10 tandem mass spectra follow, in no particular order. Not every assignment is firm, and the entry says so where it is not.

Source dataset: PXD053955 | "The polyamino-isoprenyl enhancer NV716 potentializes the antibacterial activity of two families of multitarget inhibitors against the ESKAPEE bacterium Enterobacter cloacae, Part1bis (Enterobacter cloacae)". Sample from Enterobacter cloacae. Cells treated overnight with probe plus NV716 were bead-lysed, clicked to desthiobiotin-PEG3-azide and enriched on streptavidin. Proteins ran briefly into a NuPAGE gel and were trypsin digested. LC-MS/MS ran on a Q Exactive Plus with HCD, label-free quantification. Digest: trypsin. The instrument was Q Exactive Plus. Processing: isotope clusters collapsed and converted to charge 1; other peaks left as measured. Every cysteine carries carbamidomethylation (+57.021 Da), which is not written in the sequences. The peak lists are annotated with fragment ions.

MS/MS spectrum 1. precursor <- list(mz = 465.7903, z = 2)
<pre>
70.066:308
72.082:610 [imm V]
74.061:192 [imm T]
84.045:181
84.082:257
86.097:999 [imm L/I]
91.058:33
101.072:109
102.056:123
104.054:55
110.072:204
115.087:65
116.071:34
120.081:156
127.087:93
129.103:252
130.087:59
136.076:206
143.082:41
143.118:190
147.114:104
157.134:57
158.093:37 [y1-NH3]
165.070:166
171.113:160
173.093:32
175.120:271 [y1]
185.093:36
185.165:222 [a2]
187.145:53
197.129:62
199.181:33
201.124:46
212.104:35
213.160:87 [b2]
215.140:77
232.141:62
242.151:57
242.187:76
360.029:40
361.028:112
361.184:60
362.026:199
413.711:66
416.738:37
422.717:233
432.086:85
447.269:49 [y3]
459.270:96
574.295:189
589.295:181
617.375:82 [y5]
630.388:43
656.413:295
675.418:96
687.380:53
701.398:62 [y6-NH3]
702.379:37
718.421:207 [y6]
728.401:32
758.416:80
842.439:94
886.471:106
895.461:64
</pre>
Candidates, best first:
  VLTGLTK[+43.0058]R (prob. 0.75)

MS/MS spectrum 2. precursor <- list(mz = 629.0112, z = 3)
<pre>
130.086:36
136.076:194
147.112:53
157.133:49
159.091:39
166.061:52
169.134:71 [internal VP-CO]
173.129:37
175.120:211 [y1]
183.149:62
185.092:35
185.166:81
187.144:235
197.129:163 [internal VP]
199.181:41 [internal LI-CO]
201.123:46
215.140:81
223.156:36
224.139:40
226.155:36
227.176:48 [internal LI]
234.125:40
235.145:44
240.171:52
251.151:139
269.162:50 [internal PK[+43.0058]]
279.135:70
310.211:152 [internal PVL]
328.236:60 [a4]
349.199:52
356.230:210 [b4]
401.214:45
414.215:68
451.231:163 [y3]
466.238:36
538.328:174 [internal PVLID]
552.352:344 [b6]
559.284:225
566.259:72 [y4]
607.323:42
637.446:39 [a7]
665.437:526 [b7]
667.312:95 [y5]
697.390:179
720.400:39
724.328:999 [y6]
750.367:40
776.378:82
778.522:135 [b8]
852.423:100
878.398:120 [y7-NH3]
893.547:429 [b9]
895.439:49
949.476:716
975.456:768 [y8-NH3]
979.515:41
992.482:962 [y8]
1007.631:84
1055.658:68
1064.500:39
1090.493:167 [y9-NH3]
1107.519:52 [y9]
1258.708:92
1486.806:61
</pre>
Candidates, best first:
  KAGVPVLIDPK[+43.0058]GTDFER (prob. 0.90)
Explained intensity: 63%

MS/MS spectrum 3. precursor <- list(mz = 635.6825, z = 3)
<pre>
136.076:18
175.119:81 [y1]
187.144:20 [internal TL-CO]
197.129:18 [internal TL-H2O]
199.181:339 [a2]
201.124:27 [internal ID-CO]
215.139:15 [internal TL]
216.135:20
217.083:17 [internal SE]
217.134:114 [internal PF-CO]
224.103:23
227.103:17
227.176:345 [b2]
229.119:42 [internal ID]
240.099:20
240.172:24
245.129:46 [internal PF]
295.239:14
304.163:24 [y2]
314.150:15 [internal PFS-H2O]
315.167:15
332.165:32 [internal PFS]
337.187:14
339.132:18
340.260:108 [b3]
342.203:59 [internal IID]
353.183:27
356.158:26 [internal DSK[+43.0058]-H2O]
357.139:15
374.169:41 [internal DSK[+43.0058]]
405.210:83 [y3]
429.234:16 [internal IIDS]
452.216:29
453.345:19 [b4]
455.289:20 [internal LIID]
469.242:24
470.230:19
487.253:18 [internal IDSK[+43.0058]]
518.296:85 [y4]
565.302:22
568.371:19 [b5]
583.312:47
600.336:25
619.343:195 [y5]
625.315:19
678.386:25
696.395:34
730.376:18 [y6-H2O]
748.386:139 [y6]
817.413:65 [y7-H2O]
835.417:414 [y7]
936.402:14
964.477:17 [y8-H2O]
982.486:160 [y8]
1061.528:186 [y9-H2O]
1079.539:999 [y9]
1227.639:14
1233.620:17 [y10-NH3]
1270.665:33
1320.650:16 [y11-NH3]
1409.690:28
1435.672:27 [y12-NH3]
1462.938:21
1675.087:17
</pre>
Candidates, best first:
  ILIIDSK[+43.0058]PFSETLTER (prob. 0.90)
Explained intensity: 87%

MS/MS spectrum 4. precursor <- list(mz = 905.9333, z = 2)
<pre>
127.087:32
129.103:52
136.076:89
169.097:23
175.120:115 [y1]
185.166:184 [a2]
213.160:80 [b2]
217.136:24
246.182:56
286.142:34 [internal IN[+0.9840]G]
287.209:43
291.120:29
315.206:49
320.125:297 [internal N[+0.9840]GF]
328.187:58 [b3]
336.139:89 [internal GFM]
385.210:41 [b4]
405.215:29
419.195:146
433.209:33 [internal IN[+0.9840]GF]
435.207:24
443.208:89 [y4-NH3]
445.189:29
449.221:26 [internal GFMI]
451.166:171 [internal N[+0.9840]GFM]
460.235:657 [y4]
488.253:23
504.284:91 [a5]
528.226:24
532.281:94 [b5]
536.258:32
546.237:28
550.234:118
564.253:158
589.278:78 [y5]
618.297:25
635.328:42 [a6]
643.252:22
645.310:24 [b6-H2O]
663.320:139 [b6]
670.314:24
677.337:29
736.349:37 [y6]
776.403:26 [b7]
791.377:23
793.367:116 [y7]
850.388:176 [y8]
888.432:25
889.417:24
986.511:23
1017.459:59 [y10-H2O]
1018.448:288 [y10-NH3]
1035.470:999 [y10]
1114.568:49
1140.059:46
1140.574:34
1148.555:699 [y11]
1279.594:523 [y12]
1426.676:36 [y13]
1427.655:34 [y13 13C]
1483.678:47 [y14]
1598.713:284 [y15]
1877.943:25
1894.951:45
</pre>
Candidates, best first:
  VIN[+0.9840]GFMIQGGGFEPGMR (prob. 0.99)
Explained intensity: 80%

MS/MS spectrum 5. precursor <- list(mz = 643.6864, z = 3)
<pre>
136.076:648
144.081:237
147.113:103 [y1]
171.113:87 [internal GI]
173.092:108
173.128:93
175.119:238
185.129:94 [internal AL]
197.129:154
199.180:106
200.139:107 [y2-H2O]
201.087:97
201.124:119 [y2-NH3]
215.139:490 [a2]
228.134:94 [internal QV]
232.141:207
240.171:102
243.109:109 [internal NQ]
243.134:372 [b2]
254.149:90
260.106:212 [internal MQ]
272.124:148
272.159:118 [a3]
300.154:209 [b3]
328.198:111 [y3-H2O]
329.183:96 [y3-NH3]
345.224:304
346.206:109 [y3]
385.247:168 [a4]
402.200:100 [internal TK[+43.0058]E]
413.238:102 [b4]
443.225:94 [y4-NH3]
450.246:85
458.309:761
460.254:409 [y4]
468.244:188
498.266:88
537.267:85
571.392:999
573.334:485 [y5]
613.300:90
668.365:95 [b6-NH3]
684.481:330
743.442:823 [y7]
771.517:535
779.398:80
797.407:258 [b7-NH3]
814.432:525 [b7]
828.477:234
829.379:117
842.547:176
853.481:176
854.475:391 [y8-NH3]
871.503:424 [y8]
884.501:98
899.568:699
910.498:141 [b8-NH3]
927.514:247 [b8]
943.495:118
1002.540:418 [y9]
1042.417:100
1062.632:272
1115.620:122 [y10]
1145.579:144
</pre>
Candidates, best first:
  IEGITK[+43.0058]EIMQVALNQAK (prob. 0.90)
Explained intensity: 48%

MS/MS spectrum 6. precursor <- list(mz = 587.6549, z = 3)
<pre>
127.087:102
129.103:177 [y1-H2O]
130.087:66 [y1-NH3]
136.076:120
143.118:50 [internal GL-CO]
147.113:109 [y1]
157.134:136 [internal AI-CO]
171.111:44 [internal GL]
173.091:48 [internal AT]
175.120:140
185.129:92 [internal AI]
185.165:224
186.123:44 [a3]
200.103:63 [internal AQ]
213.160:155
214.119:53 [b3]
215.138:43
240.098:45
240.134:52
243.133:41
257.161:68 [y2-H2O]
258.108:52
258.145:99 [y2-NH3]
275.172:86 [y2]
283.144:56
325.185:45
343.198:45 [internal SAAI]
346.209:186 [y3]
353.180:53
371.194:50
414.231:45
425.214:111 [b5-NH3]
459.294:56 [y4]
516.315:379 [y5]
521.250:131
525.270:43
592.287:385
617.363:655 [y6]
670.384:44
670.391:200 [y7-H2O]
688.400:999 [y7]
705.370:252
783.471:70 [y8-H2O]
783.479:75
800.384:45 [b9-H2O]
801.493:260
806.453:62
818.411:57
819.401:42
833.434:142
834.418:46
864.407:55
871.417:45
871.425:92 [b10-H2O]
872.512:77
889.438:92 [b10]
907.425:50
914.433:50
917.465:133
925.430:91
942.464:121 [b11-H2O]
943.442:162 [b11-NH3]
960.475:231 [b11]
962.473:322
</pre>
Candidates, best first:
  GGVGK[+43.0058]TTSSAAIATGLAQK (prob. 0.85)
Explained intensity: 56%

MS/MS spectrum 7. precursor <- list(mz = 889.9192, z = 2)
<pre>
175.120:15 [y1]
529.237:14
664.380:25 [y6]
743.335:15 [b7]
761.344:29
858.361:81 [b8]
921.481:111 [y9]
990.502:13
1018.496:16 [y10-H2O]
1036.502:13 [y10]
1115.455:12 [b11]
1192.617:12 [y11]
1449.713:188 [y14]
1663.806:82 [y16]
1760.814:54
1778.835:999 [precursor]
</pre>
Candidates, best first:
  DVDGAERN[+0.9840]GAEGVGLYR (prob. 0.90)
Explained intensity: 93%

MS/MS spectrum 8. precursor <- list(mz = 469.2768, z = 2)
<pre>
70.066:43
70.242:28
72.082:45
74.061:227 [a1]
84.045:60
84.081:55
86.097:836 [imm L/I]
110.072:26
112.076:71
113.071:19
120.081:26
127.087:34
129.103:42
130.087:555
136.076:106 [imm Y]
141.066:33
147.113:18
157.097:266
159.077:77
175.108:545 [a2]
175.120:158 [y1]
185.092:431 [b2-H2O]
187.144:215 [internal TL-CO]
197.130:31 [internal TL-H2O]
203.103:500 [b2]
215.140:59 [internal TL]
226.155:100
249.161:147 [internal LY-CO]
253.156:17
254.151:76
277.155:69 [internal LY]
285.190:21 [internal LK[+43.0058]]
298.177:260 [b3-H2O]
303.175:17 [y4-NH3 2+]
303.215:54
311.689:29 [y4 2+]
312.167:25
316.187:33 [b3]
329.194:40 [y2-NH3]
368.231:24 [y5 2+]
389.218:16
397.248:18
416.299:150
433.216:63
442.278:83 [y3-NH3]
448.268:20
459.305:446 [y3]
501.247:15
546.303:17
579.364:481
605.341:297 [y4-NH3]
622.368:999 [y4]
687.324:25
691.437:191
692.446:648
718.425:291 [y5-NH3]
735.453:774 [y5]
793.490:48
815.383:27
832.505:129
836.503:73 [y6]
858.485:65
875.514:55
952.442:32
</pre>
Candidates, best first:
  TTLYLK[+43.0058]R (prob. 0.85)
Explained intensity: 65%

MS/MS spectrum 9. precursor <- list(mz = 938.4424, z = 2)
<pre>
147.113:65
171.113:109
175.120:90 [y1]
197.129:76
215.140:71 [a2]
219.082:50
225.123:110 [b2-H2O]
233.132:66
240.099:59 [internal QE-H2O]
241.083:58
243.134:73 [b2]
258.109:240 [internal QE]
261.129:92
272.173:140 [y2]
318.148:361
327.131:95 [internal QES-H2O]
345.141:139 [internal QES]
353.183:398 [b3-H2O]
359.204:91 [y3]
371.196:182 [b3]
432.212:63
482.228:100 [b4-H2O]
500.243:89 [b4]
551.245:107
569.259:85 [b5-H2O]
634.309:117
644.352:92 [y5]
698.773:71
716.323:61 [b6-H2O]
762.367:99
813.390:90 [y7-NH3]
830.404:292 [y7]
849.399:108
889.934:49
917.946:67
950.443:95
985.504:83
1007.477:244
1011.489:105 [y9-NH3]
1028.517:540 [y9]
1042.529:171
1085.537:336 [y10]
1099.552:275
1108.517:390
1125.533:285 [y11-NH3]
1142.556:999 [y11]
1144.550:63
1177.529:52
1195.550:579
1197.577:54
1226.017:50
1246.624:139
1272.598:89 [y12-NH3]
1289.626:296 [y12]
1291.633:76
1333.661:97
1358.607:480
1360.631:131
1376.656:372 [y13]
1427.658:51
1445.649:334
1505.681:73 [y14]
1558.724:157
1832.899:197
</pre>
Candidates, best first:
  ELQESFGGPTGEK[+43.0058]NSPR (prob. 0.90)
Explained intensity: 51%

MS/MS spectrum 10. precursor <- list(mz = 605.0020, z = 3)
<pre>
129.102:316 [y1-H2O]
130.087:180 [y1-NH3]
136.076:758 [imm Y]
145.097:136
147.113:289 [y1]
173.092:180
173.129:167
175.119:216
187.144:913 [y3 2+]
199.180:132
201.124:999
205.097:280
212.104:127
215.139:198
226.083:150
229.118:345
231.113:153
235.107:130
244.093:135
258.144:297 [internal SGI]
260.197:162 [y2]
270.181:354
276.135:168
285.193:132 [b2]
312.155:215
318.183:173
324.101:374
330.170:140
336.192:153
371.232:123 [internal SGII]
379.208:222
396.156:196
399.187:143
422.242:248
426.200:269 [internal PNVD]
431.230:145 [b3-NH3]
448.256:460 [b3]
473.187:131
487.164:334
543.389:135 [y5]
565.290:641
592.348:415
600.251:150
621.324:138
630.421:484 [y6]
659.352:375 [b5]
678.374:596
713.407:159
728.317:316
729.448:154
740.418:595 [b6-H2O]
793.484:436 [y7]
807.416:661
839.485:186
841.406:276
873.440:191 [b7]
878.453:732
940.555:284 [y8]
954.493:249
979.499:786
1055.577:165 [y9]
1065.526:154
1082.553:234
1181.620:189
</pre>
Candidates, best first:
  K[+43.0058]LYPNVDFYSGIILK (prob. 0.70)
  [+43.0058]-KLYPNVDFYSGIILK (prob. 0.15)
The peaks do not settle the modification site.